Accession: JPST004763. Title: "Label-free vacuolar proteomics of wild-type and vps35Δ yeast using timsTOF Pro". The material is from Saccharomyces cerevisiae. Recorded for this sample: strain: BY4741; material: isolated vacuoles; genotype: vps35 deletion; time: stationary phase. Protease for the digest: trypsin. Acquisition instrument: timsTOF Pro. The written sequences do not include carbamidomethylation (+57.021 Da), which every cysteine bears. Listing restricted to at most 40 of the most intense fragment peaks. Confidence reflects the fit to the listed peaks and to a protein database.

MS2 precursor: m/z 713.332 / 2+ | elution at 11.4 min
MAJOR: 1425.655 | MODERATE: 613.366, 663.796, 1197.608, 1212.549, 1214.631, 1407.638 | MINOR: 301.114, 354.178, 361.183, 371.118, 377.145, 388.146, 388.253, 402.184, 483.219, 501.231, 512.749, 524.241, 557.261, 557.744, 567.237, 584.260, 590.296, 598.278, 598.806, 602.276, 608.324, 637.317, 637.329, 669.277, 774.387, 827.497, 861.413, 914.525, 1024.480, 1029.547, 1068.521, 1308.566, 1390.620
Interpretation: VNGMYSHIYGER [secure]
PTMs: none
Explained intensity: 56%
Cleavages seen: 8 of 11
Observed mass: 1424.649 Da
Order not shown by the fragments: G3-M4, G10-R12
Matched peaks:
- 361.183: y3+
- 402.184: b4+
- 512.749: y8++
- 524.241: y4+
- 637.329: y5+
- 663.796: y11++
- 774.387: y6+
- 861.413: y7+
- 1024.480: y8+
- 1212.549: y10+
- 1308.566: y11-H2O+
- 1425.655: p+